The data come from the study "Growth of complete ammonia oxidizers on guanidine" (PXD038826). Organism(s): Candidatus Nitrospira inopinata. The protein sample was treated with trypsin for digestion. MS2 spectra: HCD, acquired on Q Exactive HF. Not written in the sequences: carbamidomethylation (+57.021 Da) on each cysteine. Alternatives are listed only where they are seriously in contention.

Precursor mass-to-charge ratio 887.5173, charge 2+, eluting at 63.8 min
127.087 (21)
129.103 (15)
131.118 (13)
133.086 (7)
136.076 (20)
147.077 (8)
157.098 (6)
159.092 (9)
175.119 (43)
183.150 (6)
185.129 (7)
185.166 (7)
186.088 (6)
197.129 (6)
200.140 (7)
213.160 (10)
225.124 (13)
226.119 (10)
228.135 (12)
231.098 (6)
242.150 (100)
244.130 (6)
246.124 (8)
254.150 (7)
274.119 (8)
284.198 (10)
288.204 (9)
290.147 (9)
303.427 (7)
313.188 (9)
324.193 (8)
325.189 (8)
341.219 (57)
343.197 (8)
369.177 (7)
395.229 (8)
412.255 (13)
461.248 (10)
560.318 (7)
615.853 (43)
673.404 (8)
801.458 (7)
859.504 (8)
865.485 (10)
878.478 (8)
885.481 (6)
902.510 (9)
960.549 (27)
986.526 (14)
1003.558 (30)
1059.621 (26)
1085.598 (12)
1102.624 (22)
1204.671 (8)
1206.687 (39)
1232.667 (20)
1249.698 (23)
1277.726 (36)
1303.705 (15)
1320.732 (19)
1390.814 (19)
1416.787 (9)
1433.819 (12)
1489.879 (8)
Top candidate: LQVLAFVTTQLVK[Carbamyl]DR 0.90
Mods: carbamylation on K13
Error: +2.9 ppm
Backbone bonds with an ion: 13 of 14
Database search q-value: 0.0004
Protein's organism: Candidatus Nitrospira
Observed mass: 1773.020 Da
Peak annotations:
* 175.12 = y1
* 185.13 = int LA
* 185.17 = int VL-CO
* 200.14 = int QV-CO
* 213.16 = int VL
* 225.12 = b2-NH3
* 228.14 = int QV
* 242.15 = b2
* 284.20 = int VLA
* 290.15 = y2
* 324.19 = b3-NH3
* 325.19 = int TQL-H2O
* 341.22 = b3
* 343.20 = int TQL
* 412.26 = int QVLA
* 461.25 = y3
* 560.32 = y4
* 673.40 = y5
* 801.46 = y6
* 885.48 = y7-NH3
* 902.51 = y7
* 986.53 = y8-NH3
* 1003.56 = y8
* 1085.60 = y9-NH3
* 1102.62 = y9
* 1232.67 = y10-NH3
* 1249.70 = y10
* 1303.71 = y11-NH3
* 1320.73 = y11
* 1416.79 = y12-NH3
* 1433.82 = y12